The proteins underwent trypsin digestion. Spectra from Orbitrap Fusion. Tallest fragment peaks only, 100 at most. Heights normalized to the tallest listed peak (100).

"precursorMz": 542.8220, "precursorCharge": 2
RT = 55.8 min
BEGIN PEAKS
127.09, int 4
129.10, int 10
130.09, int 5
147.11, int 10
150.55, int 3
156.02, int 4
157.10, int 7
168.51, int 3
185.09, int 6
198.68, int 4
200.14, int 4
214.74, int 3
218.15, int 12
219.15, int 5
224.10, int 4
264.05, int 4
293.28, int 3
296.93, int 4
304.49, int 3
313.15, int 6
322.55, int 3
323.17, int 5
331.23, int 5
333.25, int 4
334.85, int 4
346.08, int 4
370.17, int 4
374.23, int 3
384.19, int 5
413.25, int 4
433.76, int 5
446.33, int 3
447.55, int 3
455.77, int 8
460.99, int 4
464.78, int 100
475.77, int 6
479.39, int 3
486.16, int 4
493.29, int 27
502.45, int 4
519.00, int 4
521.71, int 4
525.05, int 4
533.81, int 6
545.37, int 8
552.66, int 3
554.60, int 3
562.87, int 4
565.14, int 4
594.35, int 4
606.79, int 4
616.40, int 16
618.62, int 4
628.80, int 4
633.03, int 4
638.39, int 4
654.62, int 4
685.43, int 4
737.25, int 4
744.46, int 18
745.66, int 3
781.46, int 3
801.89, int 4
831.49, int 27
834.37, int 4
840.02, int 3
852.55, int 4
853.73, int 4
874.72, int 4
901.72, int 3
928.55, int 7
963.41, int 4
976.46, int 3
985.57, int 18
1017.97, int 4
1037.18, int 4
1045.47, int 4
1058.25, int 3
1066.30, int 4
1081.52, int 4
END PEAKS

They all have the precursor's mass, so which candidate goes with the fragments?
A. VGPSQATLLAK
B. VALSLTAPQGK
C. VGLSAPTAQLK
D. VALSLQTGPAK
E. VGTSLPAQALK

VGPSQATLLAK, listed as A. How many b and y ions match? 12 for A, 3 for B, 6 for C, 4 for D and 7 for E.

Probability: 99%
Fragment matches: 129.10 a2 | 130.09 y1-NH3 | 147.11 y1 | 157.10 b2 | 185.09 internal PS | 200.14 y2-H2O | 218.15 y2 | 313.15 internal PSQ | 323.17 b4-H2O | 331.23 y3 | 370.17 internal GPSQ | 384.19 internal PSQA | 455.77 y9-H2O 2+ | 464.78 y9 2+ | 493.29 y10 2+ | 533.81 parent-H2O 2+ | 545.37 y5 | 616.40 y6 | 744.46 y7 | 831.49 y8 | 928.55 y9 | 985.57 y10